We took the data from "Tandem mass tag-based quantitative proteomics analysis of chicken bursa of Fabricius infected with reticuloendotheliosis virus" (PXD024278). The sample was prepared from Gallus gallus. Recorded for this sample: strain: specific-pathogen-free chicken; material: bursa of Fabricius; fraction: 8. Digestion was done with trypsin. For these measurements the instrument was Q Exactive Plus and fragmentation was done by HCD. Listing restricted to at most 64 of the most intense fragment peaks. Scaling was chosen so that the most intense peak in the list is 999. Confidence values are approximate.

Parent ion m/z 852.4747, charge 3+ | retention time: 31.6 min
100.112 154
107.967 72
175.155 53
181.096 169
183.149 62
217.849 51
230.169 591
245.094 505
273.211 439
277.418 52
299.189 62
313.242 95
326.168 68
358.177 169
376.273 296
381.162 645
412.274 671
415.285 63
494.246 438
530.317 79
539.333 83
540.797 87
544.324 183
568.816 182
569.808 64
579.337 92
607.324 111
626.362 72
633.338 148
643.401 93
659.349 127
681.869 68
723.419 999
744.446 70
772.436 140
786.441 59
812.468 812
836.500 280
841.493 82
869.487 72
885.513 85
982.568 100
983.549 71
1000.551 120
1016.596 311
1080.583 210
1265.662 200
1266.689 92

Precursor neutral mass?
With 1.00728 as the proton mass, (m/z − 1.00728) × 3 = 2554.402 Da.

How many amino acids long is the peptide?
16 residues long.

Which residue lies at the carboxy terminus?
The residue is lysine (K).

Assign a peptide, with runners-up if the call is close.
(tmt)-C(triox)LLDGK(tmt)EPLPM(ox)LPSYK(tmt) (85%) / other (15%)

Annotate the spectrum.
230.169,cleaved tag
245.094,PM(ox) internal
358.177,LPM(ox) internal
376.273,y1
381.162,b1
415.285,GK(tmt) internal
494.246,b2
539.333,y2
540.797,y7(2+)
544.324,GK(tmt)E internal
568.816,b6(2+)
579.337,a3
607.324,b3
626.362,y3
633.338,b7(2+)
659.349,DGK(tmt)E internal
681.869,b8(2+)
723.419,y4
836.500,y5
983.549,y6
1080.583,y7
1265.662,b7

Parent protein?
DNA topoisomerase 2-alpha (TOP2A, O42130), residues 879 to 894.

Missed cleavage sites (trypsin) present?
1 skipped, after K6.

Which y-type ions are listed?
y1, y2, y3, y4, y5, y6 and y7.